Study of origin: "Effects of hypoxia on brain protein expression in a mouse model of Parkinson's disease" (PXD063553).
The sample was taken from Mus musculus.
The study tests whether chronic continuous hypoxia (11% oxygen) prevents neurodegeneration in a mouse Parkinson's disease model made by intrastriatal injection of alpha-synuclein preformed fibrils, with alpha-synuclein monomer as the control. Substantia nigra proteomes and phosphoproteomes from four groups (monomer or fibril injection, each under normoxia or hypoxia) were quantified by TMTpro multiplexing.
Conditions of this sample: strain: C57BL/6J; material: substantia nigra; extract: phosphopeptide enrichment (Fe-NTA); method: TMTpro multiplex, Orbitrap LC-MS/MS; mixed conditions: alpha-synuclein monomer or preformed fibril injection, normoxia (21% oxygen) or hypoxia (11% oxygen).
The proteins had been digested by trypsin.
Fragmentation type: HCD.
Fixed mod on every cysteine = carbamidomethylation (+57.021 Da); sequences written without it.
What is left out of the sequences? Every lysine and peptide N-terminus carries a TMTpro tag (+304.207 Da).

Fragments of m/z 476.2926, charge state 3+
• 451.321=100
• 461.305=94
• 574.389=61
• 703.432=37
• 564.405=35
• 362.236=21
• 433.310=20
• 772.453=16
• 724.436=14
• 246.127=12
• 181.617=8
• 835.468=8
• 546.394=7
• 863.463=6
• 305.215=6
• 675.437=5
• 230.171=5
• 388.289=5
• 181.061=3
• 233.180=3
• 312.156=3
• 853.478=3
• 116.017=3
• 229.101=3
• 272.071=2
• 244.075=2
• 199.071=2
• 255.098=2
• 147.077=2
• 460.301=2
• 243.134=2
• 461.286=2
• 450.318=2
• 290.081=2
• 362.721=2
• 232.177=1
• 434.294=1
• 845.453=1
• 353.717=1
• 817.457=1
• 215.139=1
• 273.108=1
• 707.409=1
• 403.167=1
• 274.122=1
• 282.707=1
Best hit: GVIECLK, probability 0.99
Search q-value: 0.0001
Source protein: Isocitrate dehydrogenase [NAD] subunit, mitochondrial (Idh3b, Q91VA7)
Species: Mus musculus
Observed mass: 1425.856 Da
Residues whose order the peaks leave open: none
Peak labels: 215.139 -> int IE-CO | 243.134 -> int IE | 246.127 -> int CL-CO | 272.071 -> int EC-H2O | 274.122 -> int CL | 282.707 -> y2++ | 290.081 -> int EC | 305.215 -> tag ion | 362.236 -> b1 | 362.721 -> y3++ | 403.167 -> int IEC | 433.310 -> a2 | 434.294 -> y1-NH3 | 451.321 -> y1 | 461.305 -> b2 | 546.394 -> a3 | 564.405 -> y2 | 574.389 -> b3 | 675.437 -> a4 | 703.432 -> b4 | 707.409 -> y3-NH3 | 724.436 -> y3 | 835.468 -> y4-H2O | 845.453 -> b5-H2O | 853.478 -> y4 | 863.463 -> b5